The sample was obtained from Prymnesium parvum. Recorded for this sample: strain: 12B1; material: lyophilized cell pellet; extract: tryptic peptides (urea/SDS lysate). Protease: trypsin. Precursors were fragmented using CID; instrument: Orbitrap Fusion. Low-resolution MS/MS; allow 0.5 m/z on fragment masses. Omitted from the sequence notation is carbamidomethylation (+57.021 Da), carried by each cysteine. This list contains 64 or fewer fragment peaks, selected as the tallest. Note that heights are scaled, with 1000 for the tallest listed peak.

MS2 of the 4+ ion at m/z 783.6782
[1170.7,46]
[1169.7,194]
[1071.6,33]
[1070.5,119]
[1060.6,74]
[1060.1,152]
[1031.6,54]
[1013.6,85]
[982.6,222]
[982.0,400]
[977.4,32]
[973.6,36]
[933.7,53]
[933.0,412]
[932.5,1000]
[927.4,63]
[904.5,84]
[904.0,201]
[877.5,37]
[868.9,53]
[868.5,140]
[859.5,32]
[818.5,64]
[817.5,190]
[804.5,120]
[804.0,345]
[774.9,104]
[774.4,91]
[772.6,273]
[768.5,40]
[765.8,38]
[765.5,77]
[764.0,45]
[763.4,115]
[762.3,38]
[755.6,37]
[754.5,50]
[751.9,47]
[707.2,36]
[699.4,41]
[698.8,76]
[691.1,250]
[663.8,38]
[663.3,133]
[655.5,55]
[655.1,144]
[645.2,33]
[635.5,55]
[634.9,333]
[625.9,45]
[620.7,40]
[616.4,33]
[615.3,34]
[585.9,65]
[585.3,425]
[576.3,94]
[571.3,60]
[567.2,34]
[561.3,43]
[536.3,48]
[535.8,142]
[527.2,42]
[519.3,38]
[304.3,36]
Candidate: FRPVDTTPVGVVGAEPIEEVKPKPATQAAK
Est. probability: 0.90
PTMs: none; Chemical formula: C141H231N37O43; Precursor mass error: -6.0 ppm; Share of listed intensity explained: 60%; Backbone bonds with an ion: 9 of 29; Organism: Prymnesium parvum; Residues the ladder does not order: F1-R2, P3-D5, P8-V9, A14-E15, P16-K30
Matched peaks:
| m/z | ion |
|---|---|
| 304.3 | b2 |
| 535.8 | b10++ |
| 571.3 | y6-H2O |
| 585.3 | b11++ |
| 615.3 | b5 |
| 634.9 | b12++ |
| 663.3 | b13++ |
| 763.4 | b15++ |
| 772.6 | y23+++ |
| 804.0 | y15++ |
| 817.5 | b7 |
| 818.5 | b7 iso1 |
| 868.5 | y16++ or b17++ |
| 904.0 | y17++ |
| 932.5 | y18++ |
| 982.0 | y19++ |
| 1013.6 | b9 |
| 1031.6 | y20++ |
| 1060.1 | y21++ |
| 1070.5 | b10 |
| 1071.6 | b10 iso1 |
| 1169.7 | b11 |
| 1170.7 | b11 iso1 |